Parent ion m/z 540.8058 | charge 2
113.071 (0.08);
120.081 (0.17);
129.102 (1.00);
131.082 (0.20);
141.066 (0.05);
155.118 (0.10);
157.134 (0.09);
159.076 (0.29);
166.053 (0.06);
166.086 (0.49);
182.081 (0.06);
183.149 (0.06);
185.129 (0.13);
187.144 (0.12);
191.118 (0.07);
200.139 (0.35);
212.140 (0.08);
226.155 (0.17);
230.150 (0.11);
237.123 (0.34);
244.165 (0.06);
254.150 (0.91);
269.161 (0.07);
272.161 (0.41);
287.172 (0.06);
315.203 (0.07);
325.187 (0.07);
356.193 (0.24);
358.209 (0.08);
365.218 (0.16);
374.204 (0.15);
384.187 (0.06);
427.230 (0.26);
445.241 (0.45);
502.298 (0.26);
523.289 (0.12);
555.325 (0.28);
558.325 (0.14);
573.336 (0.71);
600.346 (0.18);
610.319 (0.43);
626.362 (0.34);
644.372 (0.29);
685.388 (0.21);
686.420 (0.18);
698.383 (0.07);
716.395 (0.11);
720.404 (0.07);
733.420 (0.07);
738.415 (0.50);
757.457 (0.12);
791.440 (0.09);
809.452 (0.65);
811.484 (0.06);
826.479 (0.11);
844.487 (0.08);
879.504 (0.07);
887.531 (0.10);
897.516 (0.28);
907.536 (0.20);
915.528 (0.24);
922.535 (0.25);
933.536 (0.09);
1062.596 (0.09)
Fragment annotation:
166.09	y1
237.12	y2
365.22	y3
523.29	y5
610.32	y6
738.42	y7
809.45	y8
922.54	y9
159.08	b2
272.16	b3
558.33	b6
716.40	b8
844.49	b9
915.53	b10
720.40	y7-H2O
791.44	y8-H2O
141.07	b2-H2O
254.15	b3-H2O
325.19	b4-H2O
698.38	b8-H2O
826.48	b9-H2O
897.52	b10-H2O
131.08	a2
244.17	a3
887.53	a10
157.13	int IA-CO
185.13	int IA
200.14	int AK
212.14	int TK-H2O
230.15	int TK
269.16	int AKS-H2O
287.17	int AKS
358.21	int GTKA
374.20	int KSGT
120.08	Imm-F
Best match: GTIAKSGTKAF
Chance of being right: 99%
Competing matches: n/a
Modifications: none | Precursor error: -0.4 ppm | Backbone bonds with an ion: 8 of 10 | Source protein: Heat shock protein 90 (hsp-90, Q18688) | Taxon: Caenorhabditis elegans | Residues whose order the peaks leave open: G1-T2, G7-T8

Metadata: Derived from Caenorhabditis elegans. Meiotic nuclei isolated from young adults; anti-HA immunoprecipitation of SYP-4::HA, SDS-PAGE, in-gel trypsin or chymotrypsin digestion; nanoLC C18 (HSS T3) coupled to Orbitrap Fusion Lumos, positive mode, data-dependent MS/MS; Mascot search with phospho (STY). Experimental condition: strain: syp-4::ha(ie29); gfp::cosa-1(meIs8); genotype: HA-tagged SYP-4, GFP-tagged COSA-1; material: meiotic nuclei from germline; time: young adult (48 hours after L1); medium: peptone-enriched nematode growth medium with E. coli OP50; treatment: bait: anti-HA antibody (SYP-4::HA); extract: anti-HA immunoprecipitation, in-gel digestion. Digested with chymotrypsin.